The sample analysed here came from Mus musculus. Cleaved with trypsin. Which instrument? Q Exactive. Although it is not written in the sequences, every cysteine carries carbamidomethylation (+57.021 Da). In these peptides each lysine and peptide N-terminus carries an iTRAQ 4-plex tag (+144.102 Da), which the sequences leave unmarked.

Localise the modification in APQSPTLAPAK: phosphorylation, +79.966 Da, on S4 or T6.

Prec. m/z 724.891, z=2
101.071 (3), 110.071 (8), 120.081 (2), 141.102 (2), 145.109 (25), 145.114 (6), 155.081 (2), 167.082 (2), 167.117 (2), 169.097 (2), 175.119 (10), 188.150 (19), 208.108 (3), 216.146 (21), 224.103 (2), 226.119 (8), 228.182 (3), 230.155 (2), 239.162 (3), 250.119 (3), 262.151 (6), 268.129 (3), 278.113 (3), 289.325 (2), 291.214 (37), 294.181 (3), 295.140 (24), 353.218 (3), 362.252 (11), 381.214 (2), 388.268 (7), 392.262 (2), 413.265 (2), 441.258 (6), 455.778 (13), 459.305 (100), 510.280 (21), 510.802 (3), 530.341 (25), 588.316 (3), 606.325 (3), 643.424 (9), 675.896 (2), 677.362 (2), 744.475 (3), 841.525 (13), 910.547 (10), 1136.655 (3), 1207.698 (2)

The site is S4: APQS(+79.97)PTLAPAK. On the basis of y6 at 744.475 and y7 at 841.525, the site that fits is S4, not T6.

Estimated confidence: 0.99
Fragment assignments: 101.071: imm. Q, 141.102: int AP-28, 145.109: tag ion, 169.097: int AP, 188.150: a1, 216.146: b1, 226.119: int PQ, 291.214: y1, 353.218: int LAPA, 362.252: y2, 413.265: a3, 441.258: b3, 455.778: y8-98(2+), 459.305: y3, 510.280: b4-98, 530.341: y4, 643.424: y5, 675.896: precursor-98(2+), 744.475: y6, 841.525: y7, 910.547: y8-98